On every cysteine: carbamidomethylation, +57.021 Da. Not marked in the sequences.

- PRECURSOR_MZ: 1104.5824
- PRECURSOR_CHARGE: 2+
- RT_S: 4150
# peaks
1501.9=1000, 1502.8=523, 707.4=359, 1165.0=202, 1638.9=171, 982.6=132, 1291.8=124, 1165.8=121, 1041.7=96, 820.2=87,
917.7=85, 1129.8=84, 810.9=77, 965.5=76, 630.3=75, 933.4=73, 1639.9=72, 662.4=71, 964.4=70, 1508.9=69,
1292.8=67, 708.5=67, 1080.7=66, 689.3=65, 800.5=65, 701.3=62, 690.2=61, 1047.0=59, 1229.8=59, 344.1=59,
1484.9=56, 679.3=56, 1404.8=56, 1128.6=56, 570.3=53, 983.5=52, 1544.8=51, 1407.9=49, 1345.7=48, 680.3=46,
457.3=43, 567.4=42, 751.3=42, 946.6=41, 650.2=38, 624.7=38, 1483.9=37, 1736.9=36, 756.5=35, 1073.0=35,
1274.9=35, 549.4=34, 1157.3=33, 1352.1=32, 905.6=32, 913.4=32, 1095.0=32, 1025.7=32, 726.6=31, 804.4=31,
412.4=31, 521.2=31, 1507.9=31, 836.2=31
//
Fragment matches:
630.3: y6
701.3: y7 +A
800.5: y8 +V
1041.7: y10 +QL
1128.6: y11 +S
1291.8: y12 +Y
1404.8: y13 +I
1501.9: y14 +P
1638.9: y15 +H
820.2: y15++
344.1: b3 +DLD
457.3: b4 +L
570.3: b5 +L
707.4: b6 +H
804.4: b7 +P
917.7: b8 +I
1080.7: b9 +Y
1507.9: b13
1483.9: y14-H2O
1484.9: y14-NH3
708.5: b6 M+1
1292.8: y12 M+1
1502.8: y14 M+1
1639.9: y15 M+1
First choice: DLDLLHPIYSQLVAGGHFGR
Estimated confidence: 0.99
Mods: none | Molecular formula: C101H154N28O28 | Theoretical neutral mass: 2207.1487 Da | Precursor error: +0.7 ppm | Intensity explained: 60% | Species: Cutibacterium granulosum

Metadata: Sample organism: Cutibacterium granulosum DSM 20700. Enzymatic digestion was performed using trypsin. Instrument = Orbitrap Fusion Lumos; fragmentation = CID. Fragment m/z values are accurate only to about 0.5.